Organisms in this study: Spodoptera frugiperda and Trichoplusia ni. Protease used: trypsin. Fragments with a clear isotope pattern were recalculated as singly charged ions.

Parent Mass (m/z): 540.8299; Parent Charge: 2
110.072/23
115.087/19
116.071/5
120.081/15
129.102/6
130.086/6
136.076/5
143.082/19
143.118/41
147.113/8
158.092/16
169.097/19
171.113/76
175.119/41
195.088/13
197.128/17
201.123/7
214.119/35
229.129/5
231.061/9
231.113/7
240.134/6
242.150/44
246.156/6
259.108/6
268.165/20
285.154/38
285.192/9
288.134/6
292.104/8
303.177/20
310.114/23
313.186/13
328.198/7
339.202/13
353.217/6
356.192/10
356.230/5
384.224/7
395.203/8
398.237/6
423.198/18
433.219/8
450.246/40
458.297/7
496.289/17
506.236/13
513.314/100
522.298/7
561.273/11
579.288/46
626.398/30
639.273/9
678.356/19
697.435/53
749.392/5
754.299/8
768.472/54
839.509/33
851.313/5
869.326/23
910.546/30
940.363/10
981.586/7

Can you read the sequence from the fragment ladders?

With m/z 540.8299 and charge 2+, the precursor has a neutral mass of 1079.645 Da.

y ions in order from the C-terminus, measured from water plus a proton (19.018):
y1 175.119: +156.101 = R
y2 246.156: +71.037 = A
y ion 513.314: +267.158 = a stretch that the mass alone does not identify
y ion 626.398: +113.084 = L/I
y ion 697.435: +71.037 = A
y ion 768.472: +71.037 = A
y ion 839.509: +71.037 = A
y ion 910.546: +71.037 = A
y ion 981.586: +71.040 = A
Last y ion to MH+: 99.07 = V

From a start of one proton (1.007), the b ions read from the N-terminal end:
b2 171.113: +170.106 = possibly A + V, or G + L/I
b3 242.150: +71.037 = A
b4 313.186: +71.036 = A
b5 384.224: +71.038 = A

Sequence with mass gaps: VAAAAAL[267.158]AR. Mass does not tell L from I, so L stands for either.

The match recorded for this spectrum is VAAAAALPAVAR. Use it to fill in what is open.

- PAV: calculated 267.158, observed 267.158
Its calculated mass is 1079.645 Da, and the precursor gives 1079.645.

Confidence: 0.99
Ions assigned:
513.314 y5
171.113 b2
768.472 y8
697.435 y7
242.150 b3
143.118 a2
175.119 y1
285.154 int AAAA
214.119 int AAA
839.509 y9
626.398 y6
910.546 y10
268.165 int PAV
143.082 int AA
169.097 int PA
115.087 int AA-CO
496.289 y5-NH3
158.092 y1-NH3
339.202 int PAVA
313.186 b4
285.192 a4
981.586 y11
384.224 b5
328.198 y3-NH3
246.156 y2
353.217 int AALP
356.230 a5
229.129 y2-NH3